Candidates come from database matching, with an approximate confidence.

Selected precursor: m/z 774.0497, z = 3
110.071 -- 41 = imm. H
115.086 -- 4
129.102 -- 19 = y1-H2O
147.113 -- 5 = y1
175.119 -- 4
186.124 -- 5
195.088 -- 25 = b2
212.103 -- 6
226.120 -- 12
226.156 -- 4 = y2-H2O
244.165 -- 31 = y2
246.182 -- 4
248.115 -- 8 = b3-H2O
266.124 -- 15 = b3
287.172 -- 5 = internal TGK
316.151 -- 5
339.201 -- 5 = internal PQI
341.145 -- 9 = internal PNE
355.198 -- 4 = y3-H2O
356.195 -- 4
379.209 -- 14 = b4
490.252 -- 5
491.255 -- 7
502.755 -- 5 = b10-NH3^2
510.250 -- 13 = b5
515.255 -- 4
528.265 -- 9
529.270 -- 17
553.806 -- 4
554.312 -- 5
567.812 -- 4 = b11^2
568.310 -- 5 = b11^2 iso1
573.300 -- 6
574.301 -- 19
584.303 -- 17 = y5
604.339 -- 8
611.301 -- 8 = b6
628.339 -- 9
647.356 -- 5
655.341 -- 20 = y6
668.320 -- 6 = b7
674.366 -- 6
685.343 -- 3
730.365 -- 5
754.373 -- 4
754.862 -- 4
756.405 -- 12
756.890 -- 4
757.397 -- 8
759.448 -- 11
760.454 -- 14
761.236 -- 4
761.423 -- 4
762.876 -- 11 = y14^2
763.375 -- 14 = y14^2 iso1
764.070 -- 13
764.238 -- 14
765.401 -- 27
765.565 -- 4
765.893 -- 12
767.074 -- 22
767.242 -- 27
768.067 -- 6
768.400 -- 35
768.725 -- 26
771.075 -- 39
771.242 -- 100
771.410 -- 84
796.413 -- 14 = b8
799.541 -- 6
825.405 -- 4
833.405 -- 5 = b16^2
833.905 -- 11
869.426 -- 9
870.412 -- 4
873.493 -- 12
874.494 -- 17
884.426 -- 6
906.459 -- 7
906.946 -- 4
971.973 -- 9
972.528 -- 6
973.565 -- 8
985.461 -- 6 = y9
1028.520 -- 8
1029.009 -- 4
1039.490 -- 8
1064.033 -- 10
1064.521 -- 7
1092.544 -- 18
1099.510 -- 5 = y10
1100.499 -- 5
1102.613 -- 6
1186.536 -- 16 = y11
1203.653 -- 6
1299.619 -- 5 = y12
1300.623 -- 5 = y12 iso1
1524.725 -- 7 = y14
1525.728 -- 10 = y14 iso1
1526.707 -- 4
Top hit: HGALMTGKPQISNTNDAPNEPK (secure, 99%)
PTMs: none
Molecular formula: C97H158N30O34S
Theoretical neutral mass: 2319.1277 Da
Explained intensity: 31%
Bonds covered: 15 of 21
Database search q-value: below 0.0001
Precursor neutral mass: 2319.127 Da

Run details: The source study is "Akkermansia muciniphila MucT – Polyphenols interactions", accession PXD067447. The sample is from Akkermansia muciniphila ATCC BAA-835. Conditions of this sample: strain: MucT (ATCC BAA-835); material: cells; medium: basal medium; treatment: vehicle control; time: 12 h. Digestion of the proteins employed trypsin. The instrument was Orbitrap Exploris 480, and the fragmentation method was HCD.